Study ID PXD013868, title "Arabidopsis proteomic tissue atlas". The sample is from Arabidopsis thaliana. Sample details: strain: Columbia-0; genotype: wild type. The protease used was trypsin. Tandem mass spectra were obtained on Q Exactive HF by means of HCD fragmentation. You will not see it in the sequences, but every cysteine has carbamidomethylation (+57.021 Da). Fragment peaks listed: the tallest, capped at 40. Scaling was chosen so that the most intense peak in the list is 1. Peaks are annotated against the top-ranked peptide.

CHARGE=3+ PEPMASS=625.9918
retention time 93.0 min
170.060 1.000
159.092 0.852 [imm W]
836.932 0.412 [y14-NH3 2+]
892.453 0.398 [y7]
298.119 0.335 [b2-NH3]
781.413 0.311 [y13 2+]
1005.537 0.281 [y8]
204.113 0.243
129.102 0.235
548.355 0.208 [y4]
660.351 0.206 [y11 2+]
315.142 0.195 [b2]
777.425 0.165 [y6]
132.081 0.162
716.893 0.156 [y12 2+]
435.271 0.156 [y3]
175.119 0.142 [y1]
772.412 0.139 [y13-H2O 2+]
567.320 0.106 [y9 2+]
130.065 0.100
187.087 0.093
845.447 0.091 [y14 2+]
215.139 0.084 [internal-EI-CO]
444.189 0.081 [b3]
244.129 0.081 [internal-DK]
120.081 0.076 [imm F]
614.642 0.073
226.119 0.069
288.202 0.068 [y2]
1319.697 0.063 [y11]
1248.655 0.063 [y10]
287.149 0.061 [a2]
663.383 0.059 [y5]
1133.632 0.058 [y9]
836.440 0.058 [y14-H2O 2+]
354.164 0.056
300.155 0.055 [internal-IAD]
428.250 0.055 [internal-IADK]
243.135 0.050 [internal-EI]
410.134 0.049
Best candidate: WQEIADKIDNDLFIR, 99%
Monoisotopic mass: 1874.9527 Da
Mass error: +0.5 ppm
Intensity explained: 71%
Precursor neutral mass: 1874.954 Da
Order not fixed by the main ion series: none